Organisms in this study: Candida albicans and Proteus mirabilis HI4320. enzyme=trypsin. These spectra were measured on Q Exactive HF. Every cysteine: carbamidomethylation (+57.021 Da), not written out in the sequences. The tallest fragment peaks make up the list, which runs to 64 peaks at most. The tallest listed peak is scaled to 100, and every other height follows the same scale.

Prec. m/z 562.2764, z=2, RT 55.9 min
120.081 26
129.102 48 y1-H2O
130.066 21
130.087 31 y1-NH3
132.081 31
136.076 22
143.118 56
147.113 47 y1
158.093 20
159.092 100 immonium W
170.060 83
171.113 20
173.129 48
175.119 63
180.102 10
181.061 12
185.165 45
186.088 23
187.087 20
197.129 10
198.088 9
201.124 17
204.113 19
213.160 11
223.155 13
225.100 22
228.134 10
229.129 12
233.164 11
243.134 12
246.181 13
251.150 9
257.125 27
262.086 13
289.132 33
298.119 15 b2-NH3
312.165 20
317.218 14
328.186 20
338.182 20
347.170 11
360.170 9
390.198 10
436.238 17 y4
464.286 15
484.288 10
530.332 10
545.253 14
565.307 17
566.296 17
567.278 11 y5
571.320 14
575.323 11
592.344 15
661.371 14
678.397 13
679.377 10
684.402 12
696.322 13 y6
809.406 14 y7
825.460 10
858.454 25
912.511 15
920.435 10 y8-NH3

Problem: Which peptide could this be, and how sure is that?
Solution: WQIEMSTTK
Reliability: secure, 99%
Alternative assignments: n/a
Probably co-isolated: VLDLISHISK/2 at m/z 562.84, with 213.160 b2, 328.186 b3, 484.288 y4, 571.320 y5, 684.402 y6, 912.511 y8